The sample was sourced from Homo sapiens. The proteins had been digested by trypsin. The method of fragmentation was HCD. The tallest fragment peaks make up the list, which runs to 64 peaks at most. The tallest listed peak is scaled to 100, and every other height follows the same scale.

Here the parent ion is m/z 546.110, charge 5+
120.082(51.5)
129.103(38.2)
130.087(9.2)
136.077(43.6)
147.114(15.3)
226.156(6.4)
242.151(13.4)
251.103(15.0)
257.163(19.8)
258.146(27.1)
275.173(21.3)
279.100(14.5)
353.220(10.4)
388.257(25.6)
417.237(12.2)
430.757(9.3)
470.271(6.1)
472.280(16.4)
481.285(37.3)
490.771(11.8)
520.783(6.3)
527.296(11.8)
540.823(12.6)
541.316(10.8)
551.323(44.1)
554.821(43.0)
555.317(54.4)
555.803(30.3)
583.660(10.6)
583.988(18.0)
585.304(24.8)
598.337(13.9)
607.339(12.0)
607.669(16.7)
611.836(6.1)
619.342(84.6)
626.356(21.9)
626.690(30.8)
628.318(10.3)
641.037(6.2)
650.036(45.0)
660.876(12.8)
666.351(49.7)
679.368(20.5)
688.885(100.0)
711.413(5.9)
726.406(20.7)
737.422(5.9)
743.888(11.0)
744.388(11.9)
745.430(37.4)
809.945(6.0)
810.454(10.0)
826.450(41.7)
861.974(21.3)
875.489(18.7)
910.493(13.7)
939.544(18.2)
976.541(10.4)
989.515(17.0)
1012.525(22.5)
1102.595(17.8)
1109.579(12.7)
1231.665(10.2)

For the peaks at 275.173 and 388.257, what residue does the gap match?
Gap of 113.084 observed, consistent with residue mass 113.084 for leucine or isoleucine (L/I).

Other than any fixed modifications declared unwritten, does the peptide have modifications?
No reportable modification.

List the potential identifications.
1) KPPNRPGITFEIGARLEALDYLQK (confidence 0.99)

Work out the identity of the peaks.
120.082 -> imm. F, 129.103 -> y1-H2O+, 130.087 -> y1-NH3+, 136.077 -> imm. Y, 147.114 -> y1+, 226.156 -> b2+, 242.151 -> LQ internal, 251.103 -> DY-CO internal, 257.163 -> y2-H2O+, 258.146 -> y2-NH3+, 275.173 -> y2+, 279.100 -> DY internal, 388.257 -> y3+, 430.757 -> b8++, 472.280 -> b9-H2O++, 481.285 -> b9++, 551.323 -> y4+, 554.821 -> b10++, 555.317 -> b10++ isotope, 619.342 -> b11++, 626.356 -> b17+++, 626.690 -> b17+++ isotope, 650.036 -> b18+++, 666.351 -> y5+, 688.885 -> y12++, 745.430 -> y13++, 809.945 -> y14++

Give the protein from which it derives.
PHD finger protein 20-like protein 1 (PHF20L1, A8MW92), residues 4 to 27.

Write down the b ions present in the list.
b2, b8, b9, b10, b11, b17 and b18.

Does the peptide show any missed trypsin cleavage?
The peptide has 1, after R15.